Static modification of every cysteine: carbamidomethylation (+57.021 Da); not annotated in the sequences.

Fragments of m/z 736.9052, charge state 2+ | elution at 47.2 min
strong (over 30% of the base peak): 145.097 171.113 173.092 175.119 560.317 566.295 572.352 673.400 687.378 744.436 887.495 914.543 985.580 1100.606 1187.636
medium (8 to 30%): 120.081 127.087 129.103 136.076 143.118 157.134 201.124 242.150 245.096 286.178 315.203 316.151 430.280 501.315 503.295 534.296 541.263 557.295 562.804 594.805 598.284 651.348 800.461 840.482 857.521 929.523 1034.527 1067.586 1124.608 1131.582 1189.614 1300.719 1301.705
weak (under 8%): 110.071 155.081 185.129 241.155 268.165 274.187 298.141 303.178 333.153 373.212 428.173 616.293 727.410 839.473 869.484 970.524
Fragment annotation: 175.12 is y1 +R, 303.18 is y2 +Q, 503.30 is y4 +TV, 560.32 is y5 +G, 673.40 is y6 +L, 744.44 is y7 +A, 857.52 is y8 +I, 914.54 is y9 +G, 985.58 is y10 +A, 1100.61 is y11 +D, 1187.64 is y12 +S, 1300.72 is y13 +L, 173.09 is b2 +TA, 286.18 is b3 +L, 373.21 is b4 +S, 616.29 is b7 +DAG, 970.52 is b11, 727.41 is y7-NH3, 155.08 is b2-H2O, 268.17 is b3-H2O, 541.26 is b6-H2O, 598.28 is b7-H2O, 145.10 is a2, 143.12 is internal GI-CO, 157.13 is internal AL-CO, 171.11 is internal GI, 185.13 is internal AL, 201.12 is internal LS, 242.15 is internal AGI, 298.14 is internal LSD-H2O, 316.15 is internal LSD
Best hit: TALSDAGIALGTVQR
Confidence in the match: near certain, 99%
Lower-ranked matches: -
Calculated monoisotopic mass: 1471.7995 Da | Precursor error: -2.4 ppm | Intensity explained: 59% | Backbone bonds with an ion: 12 of 14 | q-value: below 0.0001 | Source protein: Mechanosensitive ion channel protein (FRAAL1849, Q0RPN1) | Species: Frankia alni | Precursor neutral mass: 1471.796 Da

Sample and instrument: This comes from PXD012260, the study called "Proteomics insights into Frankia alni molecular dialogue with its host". The sample was prepared from Frankia alni ACN14a. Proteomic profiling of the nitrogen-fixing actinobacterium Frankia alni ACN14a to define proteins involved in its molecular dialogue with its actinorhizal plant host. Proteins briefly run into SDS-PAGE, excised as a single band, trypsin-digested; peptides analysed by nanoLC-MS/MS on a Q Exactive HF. The sample: strain: ACN14a. Proteins were subjected to digestion with trypsin.